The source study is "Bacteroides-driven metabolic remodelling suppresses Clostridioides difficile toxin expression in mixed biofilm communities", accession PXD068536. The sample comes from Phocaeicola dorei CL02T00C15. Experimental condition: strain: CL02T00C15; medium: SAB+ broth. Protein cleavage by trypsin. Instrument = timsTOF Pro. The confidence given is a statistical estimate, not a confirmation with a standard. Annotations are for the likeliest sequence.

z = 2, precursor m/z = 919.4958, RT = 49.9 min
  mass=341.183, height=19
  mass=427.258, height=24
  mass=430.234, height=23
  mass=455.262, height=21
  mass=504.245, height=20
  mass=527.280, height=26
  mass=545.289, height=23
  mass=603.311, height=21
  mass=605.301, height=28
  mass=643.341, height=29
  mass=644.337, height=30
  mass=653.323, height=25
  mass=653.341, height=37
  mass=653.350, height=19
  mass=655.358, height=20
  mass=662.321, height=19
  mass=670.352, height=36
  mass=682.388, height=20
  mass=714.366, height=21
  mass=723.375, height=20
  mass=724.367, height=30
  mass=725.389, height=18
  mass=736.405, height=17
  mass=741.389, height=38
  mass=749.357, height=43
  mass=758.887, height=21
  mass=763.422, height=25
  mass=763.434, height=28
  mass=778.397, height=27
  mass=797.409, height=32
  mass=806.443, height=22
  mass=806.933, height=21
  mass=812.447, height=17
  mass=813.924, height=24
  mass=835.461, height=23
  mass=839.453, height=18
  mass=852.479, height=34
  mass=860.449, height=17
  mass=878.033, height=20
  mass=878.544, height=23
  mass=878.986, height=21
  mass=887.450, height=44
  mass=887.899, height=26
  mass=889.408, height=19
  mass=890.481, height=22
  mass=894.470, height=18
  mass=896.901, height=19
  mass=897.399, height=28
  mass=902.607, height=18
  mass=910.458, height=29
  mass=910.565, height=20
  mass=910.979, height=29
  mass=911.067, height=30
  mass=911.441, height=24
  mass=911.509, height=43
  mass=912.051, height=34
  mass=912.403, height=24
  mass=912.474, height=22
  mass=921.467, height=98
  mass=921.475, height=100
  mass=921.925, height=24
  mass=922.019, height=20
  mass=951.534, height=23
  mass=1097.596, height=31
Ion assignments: 643.34 y5; 1097.60 y9; 455.26 b5; 670.35 b8 +GGT; 741.39 b9 +A; 951.53 b11 +PL; 797.41 y15-NH3²⁺; 653.32 b8-NH3; 723.38 b9-H2O; 724.37 b9-NH3; 910.98 precursor-NH3²⁺
What it could be: {"AGVNLGGTAPLPFPEEIR": "90%"}
Modifications: none
Formula: C83H132N22O25
Calculated monoisotopic mass: 1836.9734 Da
Intensity explained: 18%
Backbone bonds with an ion: 5 of 17
Species: Phocaeicola dorei
Observed mass: 1836.977 Da
Order taken from the database: A1-L5, G6-T8, P10-L11, P12-F13, P14-R18